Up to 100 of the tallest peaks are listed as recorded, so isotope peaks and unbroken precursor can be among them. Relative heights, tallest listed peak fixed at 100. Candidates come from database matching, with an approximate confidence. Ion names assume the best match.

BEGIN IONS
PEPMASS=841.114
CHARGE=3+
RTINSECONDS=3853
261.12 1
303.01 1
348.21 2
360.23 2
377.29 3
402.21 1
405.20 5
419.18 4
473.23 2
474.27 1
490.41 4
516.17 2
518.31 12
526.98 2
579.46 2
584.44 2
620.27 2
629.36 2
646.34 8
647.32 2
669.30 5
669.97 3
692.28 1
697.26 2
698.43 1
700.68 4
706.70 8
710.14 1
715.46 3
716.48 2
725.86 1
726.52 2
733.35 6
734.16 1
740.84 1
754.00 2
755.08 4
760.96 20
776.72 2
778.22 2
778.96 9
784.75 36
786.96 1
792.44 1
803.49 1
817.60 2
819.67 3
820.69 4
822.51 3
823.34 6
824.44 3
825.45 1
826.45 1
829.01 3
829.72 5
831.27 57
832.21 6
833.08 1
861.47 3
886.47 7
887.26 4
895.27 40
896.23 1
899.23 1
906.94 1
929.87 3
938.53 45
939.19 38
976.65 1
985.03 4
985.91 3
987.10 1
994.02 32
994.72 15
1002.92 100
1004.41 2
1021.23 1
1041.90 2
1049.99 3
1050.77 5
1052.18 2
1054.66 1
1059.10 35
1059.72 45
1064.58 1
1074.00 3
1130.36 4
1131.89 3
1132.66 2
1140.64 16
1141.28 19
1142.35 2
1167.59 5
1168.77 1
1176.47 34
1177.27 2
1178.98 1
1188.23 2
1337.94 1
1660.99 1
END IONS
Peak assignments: 831.27: y15(2+), 895.27: y16(2+), 938.53: y17(2+), 1002.92: y18(2+), 1059.10: y19(2+), 706.70: y19(3+), 1140.64: y20(2+), 760.96: y20(3+), 1176.47: y21(2+), 784.75: y21(3+), 405.20: b4, 518.31: b5, 646.34: b6, 733.35: b7, 861.47: b8, 778.96: b15(2+), 715.46: b7-18, 647.32: b6 iso1, 716.48: b7-18 iso1, 734.16: b7 iso1
Rank 1: AVAYLQSQPILGIDSETRPSFTK
Certainty: almost certain, 99%
Modifications: none
Formula: C113H181N29O36
Explained intensity: 58%
Measured neutral mass: 2520.320 Da
Order not shown by the fragments: A1-V2, P9-S15, E16-K23

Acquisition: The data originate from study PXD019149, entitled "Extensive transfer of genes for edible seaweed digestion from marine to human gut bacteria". The sample was obtained from Bacteroides thetaiotaomicron. The sample: strain: 3731. enzyme=trypsin. The peptide ions were fragmented by CID; the mass spectrometer was LTQ Orbitrap Classic. Fragment tolerance: 0.5 m/z.